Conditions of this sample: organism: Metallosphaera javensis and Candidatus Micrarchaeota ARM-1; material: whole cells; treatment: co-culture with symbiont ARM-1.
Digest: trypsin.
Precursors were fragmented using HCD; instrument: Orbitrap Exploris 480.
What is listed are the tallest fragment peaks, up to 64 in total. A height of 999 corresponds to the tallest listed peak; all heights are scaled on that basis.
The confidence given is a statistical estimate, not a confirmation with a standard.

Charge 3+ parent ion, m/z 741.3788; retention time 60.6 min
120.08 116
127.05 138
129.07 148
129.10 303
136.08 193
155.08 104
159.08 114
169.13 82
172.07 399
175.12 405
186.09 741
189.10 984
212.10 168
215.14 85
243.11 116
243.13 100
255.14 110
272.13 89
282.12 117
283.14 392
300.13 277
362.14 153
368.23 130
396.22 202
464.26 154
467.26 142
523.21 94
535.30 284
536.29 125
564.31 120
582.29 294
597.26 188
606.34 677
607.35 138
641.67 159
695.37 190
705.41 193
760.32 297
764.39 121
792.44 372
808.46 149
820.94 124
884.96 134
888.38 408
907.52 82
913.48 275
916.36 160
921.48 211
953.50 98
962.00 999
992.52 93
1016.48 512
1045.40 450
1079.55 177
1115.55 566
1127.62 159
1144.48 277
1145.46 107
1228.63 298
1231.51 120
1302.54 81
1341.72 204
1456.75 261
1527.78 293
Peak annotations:
m/z 175.12: y1
m/z 597.26: y5
m/z 760.32: y6
m/z 888.38: y7
m/z 1016.48: y8
m/z 1115.55: y9
m/z 1228.63: y10
m/z 1341.72: y11
m/z 1456.75: y12
m/z 1527.78: y13
m/z 764.39: y13++
m/z 820.94: y14++
m/z 884.96: y16++
m/z 913.48: y17++
m/z 962.00: y18++
m/z 172.07: b3
m/z 300.13: b4
m/z 272.13: y2-H2O
m/z 953.50: y18-NH3++
m/z 282.12: b4-H2O
m/z 129.07: internal GA
m/z 155.08: internal PG
m/z 186.09: internal GQ
m/z 212.10: internal PGG
m/z 243.11: internal GGQ
m/z 283.14: internal GQP
m/z 396.22: internal PGGAL
m/z 467.26: internal PGGALA
m/z 136.08: immonium Y
Likeliest peptide: GGGQPGGALADLIVKQYGSYDR
Estimated probability: 99%
Elemental formula: C97H152N28O32 | Calculated monoisotopic mass: 2221.1127 Da | Mass error: +0.8 ppm | Share of listed intensity explained: 54% | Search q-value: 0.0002 | Stretches of unproven order: G7-A8, G18-D21